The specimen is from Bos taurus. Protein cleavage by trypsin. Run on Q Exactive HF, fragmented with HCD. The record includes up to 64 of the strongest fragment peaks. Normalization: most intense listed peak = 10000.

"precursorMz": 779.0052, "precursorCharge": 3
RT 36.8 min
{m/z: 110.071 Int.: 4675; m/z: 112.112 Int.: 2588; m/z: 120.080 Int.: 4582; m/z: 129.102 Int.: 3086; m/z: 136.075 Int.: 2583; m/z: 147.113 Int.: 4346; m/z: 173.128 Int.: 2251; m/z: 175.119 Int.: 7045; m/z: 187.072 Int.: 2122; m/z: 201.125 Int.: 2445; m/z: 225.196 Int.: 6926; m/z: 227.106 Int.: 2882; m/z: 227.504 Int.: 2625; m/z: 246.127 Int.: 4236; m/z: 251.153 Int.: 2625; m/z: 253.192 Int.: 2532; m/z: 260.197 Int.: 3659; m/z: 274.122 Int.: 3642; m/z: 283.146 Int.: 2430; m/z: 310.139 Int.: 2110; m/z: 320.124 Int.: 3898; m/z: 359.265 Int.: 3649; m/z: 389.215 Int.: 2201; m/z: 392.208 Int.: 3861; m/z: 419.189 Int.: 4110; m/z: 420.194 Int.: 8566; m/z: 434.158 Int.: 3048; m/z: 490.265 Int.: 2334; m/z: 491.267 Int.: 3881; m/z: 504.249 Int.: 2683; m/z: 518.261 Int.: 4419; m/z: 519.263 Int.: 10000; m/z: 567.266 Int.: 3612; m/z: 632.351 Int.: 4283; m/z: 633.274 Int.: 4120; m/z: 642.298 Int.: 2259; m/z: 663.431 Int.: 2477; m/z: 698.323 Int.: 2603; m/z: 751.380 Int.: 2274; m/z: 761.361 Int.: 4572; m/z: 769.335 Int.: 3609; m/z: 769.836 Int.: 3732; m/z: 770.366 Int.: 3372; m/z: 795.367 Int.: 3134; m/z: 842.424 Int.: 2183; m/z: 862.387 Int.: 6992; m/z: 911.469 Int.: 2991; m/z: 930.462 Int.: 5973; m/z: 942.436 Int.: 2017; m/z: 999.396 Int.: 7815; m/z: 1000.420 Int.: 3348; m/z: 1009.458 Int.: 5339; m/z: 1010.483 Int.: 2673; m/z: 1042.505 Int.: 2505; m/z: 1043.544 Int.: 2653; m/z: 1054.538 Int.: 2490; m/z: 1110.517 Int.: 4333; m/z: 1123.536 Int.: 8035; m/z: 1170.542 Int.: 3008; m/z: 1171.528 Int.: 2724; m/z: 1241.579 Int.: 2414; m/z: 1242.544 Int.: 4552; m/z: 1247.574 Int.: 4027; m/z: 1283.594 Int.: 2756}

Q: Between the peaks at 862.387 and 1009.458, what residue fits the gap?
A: That is a gap of 147.071, so it matches phenylalanine (F) (residue mass 147.068).

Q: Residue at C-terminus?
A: It is arginine (R).

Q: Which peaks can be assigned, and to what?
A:
- 175.119: y1
- 389.215: y3
- 504.249: y4
- 633.274: y5
- 862.387: y7
- 1009.458: y8
- 1110.517: y9
- 251.153: b2
- 567.266: b5
- 698.323: b6
- 999.396: b9
- 110.071: Imm-H
- 120.080: Imm-F

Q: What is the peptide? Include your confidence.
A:
* HLANMMGEDPETFTQEDVDR (0.99)

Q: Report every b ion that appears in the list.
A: b2, b5, b6 and b9.